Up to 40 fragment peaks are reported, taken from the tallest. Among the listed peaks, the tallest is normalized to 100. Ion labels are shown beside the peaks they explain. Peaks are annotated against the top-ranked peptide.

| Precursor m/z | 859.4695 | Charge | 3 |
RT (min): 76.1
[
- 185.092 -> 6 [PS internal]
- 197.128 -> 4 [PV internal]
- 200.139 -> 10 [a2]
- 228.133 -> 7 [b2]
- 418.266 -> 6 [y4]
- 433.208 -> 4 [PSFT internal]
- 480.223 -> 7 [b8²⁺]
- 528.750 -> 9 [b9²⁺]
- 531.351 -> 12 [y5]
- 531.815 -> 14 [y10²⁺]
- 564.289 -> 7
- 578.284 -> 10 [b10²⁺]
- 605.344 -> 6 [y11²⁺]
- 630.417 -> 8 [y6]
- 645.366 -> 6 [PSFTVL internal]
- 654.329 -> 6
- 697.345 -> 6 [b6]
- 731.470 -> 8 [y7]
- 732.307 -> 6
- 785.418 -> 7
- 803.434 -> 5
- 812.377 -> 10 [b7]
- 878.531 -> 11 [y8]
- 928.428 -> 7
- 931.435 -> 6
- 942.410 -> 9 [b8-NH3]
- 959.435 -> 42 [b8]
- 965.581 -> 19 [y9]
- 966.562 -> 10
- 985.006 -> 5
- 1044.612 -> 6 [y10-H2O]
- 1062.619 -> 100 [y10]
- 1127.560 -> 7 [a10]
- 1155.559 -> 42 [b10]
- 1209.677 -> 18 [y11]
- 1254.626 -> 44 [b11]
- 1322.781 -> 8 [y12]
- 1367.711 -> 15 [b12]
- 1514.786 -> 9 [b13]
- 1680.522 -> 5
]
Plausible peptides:
1. NLANFHDFPVVIFPSFTVLSAIK, near certain, 99%
Modifications: none | Formula: C125H186N28O31 | Theoretical neutral mass: 2575.3839 Da | Precursor mass error: +1.1 ppm | Intensity explained: 88% | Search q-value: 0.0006 | From protein: Triosephosphate isomerase (tpiA, E6MG41) | Protein's organism: Pseudoramibacter alactolyticus | Neutral mass: 2575.387 Da | Residues whose order the peaks leave open: N1-L2, A3-H6, S20-K23

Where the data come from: Organisms in this study: Anaerostipes caccae and Pseudoramibacter alactolyticus. The proteins were cleaved with trypsin. Peptides were fragmented with HCD and the spectra were recorded on Q Exactive.